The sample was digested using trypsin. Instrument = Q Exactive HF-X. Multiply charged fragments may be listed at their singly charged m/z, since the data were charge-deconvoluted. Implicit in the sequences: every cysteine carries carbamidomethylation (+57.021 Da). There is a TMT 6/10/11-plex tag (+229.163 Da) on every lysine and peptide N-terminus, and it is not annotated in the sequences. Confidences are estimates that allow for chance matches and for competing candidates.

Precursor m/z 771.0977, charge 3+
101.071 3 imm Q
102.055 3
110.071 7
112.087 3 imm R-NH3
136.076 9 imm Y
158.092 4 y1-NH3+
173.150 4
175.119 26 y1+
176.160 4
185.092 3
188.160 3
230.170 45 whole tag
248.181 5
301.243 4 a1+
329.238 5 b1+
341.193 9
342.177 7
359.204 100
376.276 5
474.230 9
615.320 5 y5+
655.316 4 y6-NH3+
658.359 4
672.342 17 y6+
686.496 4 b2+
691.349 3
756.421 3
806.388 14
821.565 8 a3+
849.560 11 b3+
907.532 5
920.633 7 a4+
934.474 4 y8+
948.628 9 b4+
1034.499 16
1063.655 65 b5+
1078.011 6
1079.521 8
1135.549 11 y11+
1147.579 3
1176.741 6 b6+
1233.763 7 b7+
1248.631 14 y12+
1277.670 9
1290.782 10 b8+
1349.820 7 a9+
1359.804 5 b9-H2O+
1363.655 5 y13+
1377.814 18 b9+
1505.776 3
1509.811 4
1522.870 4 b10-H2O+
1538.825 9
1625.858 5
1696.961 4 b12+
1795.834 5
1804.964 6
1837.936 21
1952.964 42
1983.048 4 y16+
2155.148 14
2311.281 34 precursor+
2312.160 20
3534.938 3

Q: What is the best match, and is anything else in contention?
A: VKYVDLGGSYVGPTQNR
Confidence: 99%

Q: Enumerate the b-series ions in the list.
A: b1, b2, b3, b4, b5, b6, b7, b8, b9 and b12.

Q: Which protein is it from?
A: Amine oxidase [flavin-containing] B (MAOB, P27338), residues 51 to 67.

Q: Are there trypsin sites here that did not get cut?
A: The peptide has 1, after K2.